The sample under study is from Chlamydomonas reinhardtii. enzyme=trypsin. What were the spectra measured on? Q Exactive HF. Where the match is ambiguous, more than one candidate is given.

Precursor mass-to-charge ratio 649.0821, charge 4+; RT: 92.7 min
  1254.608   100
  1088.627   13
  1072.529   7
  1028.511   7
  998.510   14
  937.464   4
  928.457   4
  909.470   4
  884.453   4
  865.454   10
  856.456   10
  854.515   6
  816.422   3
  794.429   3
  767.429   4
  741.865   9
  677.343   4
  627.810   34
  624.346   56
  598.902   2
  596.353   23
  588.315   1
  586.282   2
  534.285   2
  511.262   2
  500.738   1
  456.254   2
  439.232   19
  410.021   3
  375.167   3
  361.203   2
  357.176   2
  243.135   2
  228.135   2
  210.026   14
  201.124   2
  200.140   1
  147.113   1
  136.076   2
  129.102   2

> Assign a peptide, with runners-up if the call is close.
IREGPAPYNLEVPEYRFTEGQK
Estimated probability: 99%

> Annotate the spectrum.
1254.608 is y10, 624.346 is b6, 627.810 is y10(2+), 596.353 is a6, 439.232 is b4-17, 998.510 is b9, 865.454 is y7, 741.865 is y12(2+), 1028.511 is y8, 677.343 is y11(2+), 884.453 is b8, 928.457 is y15-17(2+), 375.167 is internal PYN, 228.135 is internal NL, 361.203 is b7(2+), 136.076 is imm Y, 129.102 is y1-18, 243.135 is internal LE, 456.254 is b4, 357.176 is internal NLE, 147.113 is y1, 200.140 is internal NL-28

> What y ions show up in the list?
y1, y7, y8, y10, y11 and y12.

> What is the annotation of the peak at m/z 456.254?
Assignment for m/z 456.254: b4, i.e. the first 4 residues (IREG), charge 1+.

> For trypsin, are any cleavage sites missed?
The sequence shows 2: after R2 and R16.

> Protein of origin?
Cytochrome b-c1 complex subunit Rieske, mitochondrial (risp, Q8HEB4), residues 237 to 258 (other genes whose proteins hold it: 1).